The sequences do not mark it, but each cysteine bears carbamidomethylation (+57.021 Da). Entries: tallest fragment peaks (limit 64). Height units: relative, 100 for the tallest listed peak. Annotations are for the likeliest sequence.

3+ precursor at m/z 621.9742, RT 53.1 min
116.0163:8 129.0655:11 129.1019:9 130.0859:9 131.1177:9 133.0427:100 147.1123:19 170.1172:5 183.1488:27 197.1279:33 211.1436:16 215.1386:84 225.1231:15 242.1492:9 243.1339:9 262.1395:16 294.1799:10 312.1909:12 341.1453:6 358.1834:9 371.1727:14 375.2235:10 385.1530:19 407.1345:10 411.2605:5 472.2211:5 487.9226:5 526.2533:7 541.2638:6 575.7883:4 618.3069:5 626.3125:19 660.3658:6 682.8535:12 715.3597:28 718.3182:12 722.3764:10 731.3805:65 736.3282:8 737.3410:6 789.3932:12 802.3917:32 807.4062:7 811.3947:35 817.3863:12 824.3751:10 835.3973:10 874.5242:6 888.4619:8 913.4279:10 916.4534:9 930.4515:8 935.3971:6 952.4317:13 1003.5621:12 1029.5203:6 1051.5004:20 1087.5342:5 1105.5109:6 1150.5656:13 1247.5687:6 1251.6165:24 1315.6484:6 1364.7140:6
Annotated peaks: none
Candidate: none found
Observed mass: 1862.901 Da

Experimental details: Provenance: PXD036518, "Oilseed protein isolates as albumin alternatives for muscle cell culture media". Alkaline extraction (pH 12.5), acid precipitation (pH 4.5), resolubilization at pH 7.2, 3 kDa ultrafiltration; DTT/IAA, S-trap trypsin digestion; nanoLC C18 100-min gradient, Orbitrap Exploris 480 DDA. Sample conditions: organism: Glycine max; material: soybean protein isolate; extract: alkaline extraction, acid precipitation, soluble at pH 7.2, ultrafiltration 3 kDa. The sample was digested using trypsin. Spectra were recorded on Orbitrap Exploris 480 using HCD fragmentation.